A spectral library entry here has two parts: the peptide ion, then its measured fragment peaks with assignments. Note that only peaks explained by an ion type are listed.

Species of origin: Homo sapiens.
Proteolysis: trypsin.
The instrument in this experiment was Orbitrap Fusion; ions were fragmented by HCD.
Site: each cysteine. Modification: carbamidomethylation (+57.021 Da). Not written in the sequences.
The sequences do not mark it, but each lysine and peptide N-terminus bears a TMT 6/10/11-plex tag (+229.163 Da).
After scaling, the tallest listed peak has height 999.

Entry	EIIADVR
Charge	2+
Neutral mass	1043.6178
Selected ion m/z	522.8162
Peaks
158.092 | 129 [y1-NH3]; 175.118 | 730 [y1]; 230.170 | 458 [cleaved tag]; 257.161 | 65 [y2-NH3]
274.186 | 999 [y2]; 331.217 | 51 [a1]; 359.213 | 177 [b1]; 444.300 | 51 [a2]
472.297 | 141 [b2]; 513.815 | 100 [p-H2O 2+]; 585.382 | 77 [b3]; 656.418 | 60 [b4]
771.440 | 330 [b5]
END
Conf.: high, 95%